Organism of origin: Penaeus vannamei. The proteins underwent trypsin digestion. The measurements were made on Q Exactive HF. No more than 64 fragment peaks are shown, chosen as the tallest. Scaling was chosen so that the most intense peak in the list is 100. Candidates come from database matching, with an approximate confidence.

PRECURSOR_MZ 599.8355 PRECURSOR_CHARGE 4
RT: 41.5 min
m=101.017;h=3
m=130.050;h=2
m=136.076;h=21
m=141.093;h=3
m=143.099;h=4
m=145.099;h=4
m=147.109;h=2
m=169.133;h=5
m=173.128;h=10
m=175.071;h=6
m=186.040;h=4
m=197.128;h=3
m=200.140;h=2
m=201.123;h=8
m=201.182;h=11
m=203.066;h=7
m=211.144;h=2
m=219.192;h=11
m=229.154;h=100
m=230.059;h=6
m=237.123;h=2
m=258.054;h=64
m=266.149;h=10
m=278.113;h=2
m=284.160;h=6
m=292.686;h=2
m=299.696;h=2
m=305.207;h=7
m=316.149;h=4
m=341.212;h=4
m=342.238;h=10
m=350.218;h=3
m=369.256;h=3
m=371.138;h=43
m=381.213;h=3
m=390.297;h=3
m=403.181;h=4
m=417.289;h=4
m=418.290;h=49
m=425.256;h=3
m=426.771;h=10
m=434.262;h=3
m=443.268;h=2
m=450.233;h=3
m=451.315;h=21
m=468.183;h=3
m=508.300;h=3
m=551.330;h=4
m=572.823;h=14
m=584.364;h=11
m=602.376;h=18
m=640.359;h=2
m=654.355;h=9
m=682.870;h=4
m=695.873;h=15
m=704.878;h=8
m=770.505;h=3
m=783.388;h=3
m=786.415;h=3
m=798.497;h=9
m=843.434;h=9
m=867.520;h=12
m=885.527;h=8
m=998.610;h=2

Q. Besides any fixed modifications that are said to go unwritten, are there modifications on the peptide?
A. Modified: yes (an iTRAQ 8-plex tag on the N-terminus, an iTRAQ 8-plex tag on K1 and an iTRAQ 8-plex tag on K11).

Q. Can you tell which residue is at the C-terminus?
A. K, that is, lysine.

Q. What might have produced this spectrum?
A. [iTRAQ8plex]-K[iTRAQ8plex]DYEYTYNLFK[iTRAQ8plex]
Estimated confidence: confident, 99%

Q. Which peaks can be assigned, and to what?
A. 136.08 = Y immonium, 299.70 = y2^2, 369.26 = b1^2, 426.77 = b2^2, 451.32 = y1, 508.30 = b3^2, 572.82 = b4^2, 654.36 = b5^2, 695.87 = b6-H2O^2, 704.88 = b6^2, 786.42 = b7^2, 843.43 = b8^2

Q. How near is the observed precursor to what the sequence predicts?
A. Theory gives m/z 599.8371; the error is then -2.6 ppm.

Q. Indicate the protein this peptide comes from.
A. p23 (G8EEE0), residues 52 to 62.

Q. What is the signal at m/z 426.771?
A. The ion b2^2 gives the peak at m/z 426.771; it corresponds to the first 2 residues (KD), charge 2+.